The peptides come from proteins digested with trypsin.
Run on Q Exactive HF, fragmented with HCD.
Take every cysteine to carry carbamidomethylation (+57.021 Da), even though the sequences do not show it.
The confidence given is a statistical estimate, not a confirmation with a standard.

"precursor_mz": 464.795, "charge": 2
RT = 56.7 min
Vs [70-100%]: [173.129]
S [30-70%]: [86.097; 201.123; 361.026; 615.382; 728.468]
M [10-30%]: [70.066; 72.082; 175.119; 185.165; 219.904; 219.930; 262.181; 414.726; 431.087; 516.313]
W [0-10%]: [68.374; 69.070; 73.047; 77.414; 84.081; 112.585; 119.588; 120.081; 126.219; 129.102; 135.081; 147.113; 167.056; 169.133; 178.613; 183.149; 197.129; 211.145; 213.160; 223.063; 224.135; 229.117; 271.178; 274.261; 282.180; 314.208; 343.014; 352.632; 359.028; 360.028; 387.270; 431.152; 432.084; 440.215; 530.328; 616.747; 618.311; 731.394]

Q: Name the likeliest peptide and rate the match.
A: SIIVEVLR (very likely, 95%)

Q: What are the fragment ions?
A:
72.082 → imm. V
86.097 → imm. L/I
173.129 → a2
175.119 → y1
185.165 → internal-IV-CO
201.123 → b2
213.160 → internal-IV
229.117 → internal-VE
271.178 → y2-NH3
314.208 → b3
387.270 → y3
516.313 → y4
615.382 → y5
728.468 → y6

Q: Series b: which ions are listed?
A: b2 and b3.

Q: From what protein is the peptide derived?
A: THUMP domain-containing protein 1 homolog (CG15014, Q9VZD8), residues 244 to 251.

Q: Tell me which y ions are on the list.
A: y1, y3, y4, y5 and y6.